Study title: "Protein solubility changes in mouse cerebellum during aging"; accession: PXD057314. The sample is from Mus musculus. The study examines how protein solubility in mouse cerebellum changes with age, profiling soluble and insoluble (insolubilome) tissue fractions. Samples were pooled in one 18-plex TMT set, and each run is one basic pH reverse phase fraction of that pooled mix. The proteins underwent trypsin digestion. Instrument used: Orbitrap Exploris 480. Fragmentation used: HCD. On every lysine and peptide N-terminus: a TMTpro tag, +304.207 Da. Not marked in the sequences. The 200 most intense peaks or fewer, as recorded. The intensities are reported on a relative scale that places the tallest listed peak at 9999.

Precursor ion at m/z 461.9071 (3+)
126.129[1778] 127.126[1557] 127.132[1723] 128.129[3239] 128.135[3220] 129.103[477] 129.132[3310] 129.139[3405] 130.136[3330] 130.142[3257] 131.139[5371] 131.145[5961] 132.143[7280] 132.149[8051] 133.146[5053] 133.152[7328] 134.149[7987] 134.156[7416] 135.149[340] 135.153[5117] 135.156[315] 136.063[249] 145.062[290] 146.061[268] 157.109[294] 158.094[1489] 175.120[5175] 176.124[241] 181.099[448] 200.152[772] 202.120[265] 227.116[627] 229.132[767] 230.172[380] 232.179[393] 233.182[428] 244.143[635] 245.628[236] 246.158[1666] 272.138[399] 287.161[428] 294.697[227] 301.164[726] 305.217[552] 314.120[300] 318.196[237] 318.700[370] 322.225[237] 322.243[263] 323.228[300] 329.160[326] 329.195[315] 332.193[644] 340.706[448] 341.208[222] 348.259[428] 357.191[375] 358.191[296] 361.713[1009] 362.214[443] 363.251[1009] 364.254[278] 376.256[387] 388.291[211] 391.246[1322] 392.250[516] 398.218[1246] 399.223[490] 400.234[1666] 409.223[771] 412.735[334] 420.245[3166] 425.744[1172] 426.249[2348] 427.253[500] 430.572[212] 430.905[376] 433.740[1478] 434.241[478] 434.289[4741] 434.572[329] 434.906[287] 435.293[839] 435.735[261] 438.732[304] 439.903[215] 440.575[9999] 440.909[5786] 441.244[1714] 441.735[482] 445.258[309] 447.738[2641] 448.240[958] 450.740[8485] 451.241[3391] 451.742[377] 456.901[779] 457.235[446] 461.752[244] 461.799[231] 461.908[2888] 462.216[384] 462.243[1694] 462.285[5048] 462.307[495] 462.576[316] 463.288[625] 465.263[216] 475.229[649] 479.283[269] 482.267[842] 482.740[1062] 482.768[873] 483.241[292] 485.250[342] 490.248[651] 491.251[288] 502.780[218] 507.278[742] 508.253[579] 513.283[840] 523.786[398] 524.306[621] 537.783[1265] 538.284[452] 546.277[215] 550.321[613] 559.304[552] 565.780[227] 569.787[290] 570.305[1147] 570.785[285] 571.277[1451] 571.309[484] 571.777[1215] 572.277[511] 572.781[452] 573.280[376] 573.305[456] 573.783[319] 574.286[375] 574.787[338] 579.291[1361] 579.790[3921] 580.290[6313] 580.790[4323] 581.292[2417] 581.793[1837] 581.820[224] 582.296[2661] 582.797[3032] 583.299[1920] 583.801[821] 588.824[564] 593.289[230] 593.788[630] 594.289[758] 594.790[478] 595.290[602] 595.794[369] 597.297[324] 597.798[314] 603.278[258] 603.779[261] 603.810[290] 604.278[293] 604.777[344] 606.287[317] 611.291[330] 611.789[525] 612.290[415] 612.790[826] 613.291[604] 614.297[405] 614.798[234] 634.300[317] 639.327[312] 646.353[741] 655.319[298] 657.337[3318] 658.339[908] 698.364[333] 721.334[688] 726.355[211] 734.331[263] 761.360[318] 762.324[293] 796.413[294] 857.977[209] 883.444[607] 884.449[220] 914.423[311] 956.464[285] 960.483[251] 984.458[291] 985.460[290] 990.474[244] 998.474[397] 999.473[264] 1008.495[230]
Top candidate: DSRSGSPM[+15.9949]AR
Certainty: confident, 99%
Mods: oxidation on M8; Formula: C48[13C]7H95N17[15N]2O20S; Mass error: +7.0 ppm; Backbone bonds with an ion: 7 of 9; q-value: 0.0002; Species: Mus musculus; Neutral mass: 1382.699 Da; Order not fixed by the main ion series: G5-S6, P7-M8
Peak identities: 175.12 = y1; 246.16 = y2; 490.25 = y4; 245.63 = y4(2+); 634.30 = y6; 721.33 = y7; 482.74 = y9(2+); 420.25 = b1; 507.28 = b2; 332.19 = b3(2+); 447.74 = b6(2+); 569.79 = b8(2+); 157.11 = y1-18; 158.09 = y1-17; 229.13 = y2-17; 329.20 = y3-64; 426.25 = y4-64; 513.28 = y5-64; 570.31 = y6-64; 657.34 = y7-64; 450.74 = y9-64(2+); 646.35 = b3-17; 438.73 = b6-18(2+); 479.28 = a2; 440.58 = prec-64(3+); 461.91 = prec(3+); 305.22 = intact tag; 126.13 = reporter; 127.13 = reporter; 127.13 = reporter; 128.13 = reporter; 128.14 = reporter; 129.13 = reporter; 129.14 = reporter; 130.14 = reporter; 130.14 = reporter; 131.14 = reporter; 131.15 = reporter; 132.14 = reporter; 132.15 = reporter; 133.15 = reporter; 133.15 = reporter; 134.15 = reporter; 134.16 = reporter; 135.15 = reporter; 135.15 = reporter; 135.16 = reporter; 176.12 = y1 13C; 427.25 = y4-64 13C; 440.91 = prec-64(3+) 13C; 441.24 = prec-64(3+) 13C2; 448.24 = b6(2+) 13C; 451.24 = y9-64(2+) 13C; 451.74 = y9-64(2+) 13C2; 462.24 = prec(3+) 13C; 462.58 = prec(3+) 13C2; 483.24 = y9(2+) 13C; 491.25 = y4 13C; 571.31 = y6-64 13C; 658.34 = y7-64 13C